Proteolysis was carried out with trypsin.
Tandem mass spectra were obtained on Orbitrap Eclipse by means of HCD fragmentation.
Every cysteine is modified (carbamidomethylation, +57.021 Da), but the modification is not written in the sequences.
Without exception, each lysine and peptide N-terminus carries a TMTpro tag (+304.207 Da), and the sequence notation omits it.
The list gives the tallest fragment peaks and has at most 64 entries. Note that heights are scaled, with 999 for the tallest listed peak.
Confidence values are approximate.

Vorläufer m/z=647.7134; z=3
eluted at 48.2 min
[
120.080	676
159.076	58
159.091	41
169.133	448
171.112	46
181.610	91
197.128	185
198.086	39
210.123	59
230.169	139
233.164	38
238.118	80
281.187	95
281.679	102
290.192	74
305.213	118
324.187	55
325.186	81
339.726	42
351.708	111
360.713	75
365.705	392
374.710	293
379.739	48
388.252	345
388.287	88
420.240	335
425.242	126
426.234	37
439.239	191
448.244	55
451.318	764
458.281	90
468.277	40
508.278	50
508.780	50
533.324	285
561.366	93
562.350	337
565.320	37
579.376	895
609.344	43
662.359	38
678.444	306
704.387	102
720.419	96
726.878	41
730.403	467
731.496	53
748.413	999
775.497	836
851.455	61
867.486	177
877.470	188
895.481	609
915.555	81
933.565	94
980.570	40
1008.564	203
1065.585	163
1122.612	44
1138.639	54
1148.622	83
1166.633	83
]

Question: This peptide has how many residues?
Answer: The peptide is 12 residues long.

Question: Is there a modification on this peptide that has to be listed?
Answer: Negative.

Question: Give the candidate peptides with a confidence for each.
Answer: DINTFLGTPVQK
Estimated confidence: 0.99

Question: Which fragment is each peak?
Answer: 120.080 is Imm-F, 159.076 is internal-GT, 169.133 is internal-PV-CO, 171.112 is internal-LG, 197.128 is internal-PV, 281.679 is y2-NH3(2+), 290.192 is y2(2+), 305.213 is cleaved tag, 325.186 is internal-PVQ, 339.726 is y3(2+), 379.739 is y4-NH3(2+), 388.252 is y4(2+), 420.240 is b1, 426.234 is internal-TPVQ, 451.318 is y1, 458.281 is y6-H2O(2+), 533.324 is b2, 561.366 is y2-H2O, 562.350 is y2-NH3, 579.376 is y2, 678.444 is y3, 720.419 is a4, 730.403 is b4-H2O, 748.413 is b4, 775.497 is y4, 867.486 is a5, 877.470 is b5-H2O, 895.481 is b5, 915.555 is y6-H2O, 933.565 is y6, 980.570 is a6, 1008.564 is b6, 1065.585 is b7, 1138.639 is a8, 1148.622 is b8-H2O, 1166.633 is b8

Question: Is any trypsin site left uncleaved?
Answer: Missed sites: 0.